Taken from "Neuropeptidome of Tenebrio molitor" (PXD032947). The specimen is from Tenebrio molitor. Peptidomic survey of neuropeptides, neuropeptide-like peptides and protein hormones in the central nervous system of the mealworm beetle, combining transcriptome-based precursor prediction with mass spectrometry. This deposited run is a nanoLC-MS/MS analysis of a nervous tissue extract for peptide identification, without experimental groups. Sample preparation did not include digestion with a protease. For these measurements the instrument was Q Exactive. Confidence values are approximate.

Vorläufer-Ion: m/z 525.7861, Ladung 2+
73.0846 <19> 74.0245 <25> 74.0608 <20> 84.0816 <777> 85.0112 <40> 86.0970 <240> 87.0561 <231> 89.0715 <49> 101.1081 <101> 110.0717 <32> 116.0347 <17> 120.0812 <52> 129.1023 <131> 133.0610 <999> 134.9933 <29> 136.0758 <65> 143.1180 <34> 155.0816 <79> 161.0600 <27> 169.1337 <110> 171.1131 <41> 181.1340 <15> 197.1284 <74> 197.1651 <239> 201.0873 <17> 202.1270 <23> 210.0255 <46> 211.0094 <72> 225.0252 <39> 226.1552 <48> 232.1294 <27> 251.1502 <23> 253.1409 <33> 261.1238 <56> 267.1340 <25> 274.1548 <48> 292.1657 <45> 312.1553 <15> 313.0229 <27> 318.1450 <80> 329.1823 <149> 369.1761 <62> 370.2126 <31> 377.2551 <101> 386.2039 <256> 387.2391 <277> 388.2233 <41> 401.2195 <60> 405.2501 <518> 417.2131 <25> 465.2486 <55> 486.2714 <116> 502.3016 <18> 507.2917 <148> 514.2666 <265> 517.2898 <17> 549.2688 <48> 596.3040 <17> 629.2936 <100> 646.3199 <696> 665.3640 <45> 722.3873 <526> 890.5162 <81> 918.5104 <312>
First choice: KYIPYGPVN (99%)
Chemical formula: C51H75N11O13
Monoisotopic mass: 1049.5546 Da
Intensity explained: 81%
From protein: Proline dehydrogenase 1, mitochondrial (GEV33_014417, A0A8J6H5N2)
Position in protein: 2180-2188
Organism: Tenebrio molitor
Precursor neutral mass: 1049.558 Da
Stretches of unproven order: K1-Y2
Interpreted peaks: 133.0610 = y1, 232.1294 = y2, 329.1823 = y3, 386.2039 = y4, 549.2688 = y5, 646.3199 = y6, 292.1657 = b2, 405.2501 = b3, 502.3016 = b4, 665.3640 = b5, 722.3873 = b6, 918.5104 = b8, 116.0347 = y1-NH3, 312.1553 = y3-NH3, 369.1761 = y4-NH3, 629.2936 = y6-NH3, 274.1548 = b2-H2O, 387.2391 = b3-H2O, 388.2233 = b3-NH3, 401.2195 = b7-H2O++, 101.1081 = a1, 377.2551 = a3, 890.5162 = a8, 155.0816 = GP internal, 169.1337 = PV-CO internal, 197.1284 = PV internal, 261.1238 = PY internal, 318.1450 = PYG internal, 417.2131 = YGPV internal, 514.2666 = PYGPV internal, 84.0816 = imm K-NH3, 86.0970 = imm L/I, 87.0561 = imm N, 136.0758 = imm Y